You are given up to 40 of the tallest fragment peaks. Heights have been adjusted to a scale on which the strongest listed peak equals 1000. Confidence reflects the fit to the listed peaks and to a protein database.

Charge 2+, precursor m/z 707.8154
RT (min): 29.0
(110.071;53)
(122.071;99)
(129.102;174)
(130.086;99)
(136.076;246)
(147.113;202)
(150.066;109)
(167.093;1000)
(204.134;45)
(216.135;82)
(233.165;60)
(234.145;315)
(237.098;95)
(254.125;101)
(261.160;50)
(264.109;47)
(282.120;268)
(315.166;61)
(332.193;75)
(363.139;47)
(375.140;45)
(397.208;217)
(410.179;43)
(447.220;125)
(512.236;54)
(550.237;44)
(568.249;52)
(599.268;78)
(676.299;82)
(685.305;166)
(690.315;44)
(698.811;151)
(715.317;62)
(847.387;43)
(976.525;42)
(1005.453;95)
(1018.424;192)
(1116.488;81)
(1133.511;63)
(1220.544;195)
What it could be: {"(+57.02)-HSQGTFTSDYSK": "more likely than not", "H(+57.02)SQGTFTSDYSK": "less likely"}
Too few site-determining ions to place the modification firmly.
Neutral mass: 1413.616 Da
Fragment matches (first sequence):
* 110.071 = immonium H
* 129.102 = y1-H2O
* 130.086 = y1-NH3
* 136.076 = immonium Y
* 147.113 = y1
* 167.093 = a1
* 216.135 = y2-H2O
* 234.145 = y2
* 254.125 = a2
* 264.109 = b2-H2O
* 282.120 = b2
* 397.208 = y3
* 410.179 = b3
* 512.236 = y4
* 550.237 = b5-H2O
* 568.249 = b5
* 599.268 = y5
* 698.811 = p-H2O++
* 715.317 = b6
* 847.387 = y7
* 1005.453 = y9
* 1018.424 = b9
* 1116.488 = y10-NH3
* 1133.511 = y10
* 1220.544 = y11

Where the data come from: Species listed for the study: Homo sapiens and Mus musculus. Sample conditions: material: pancreatic islets. For digestion, trypsin was used. Fragmentation was carried out by HCD, with Q Exactive as the instrument.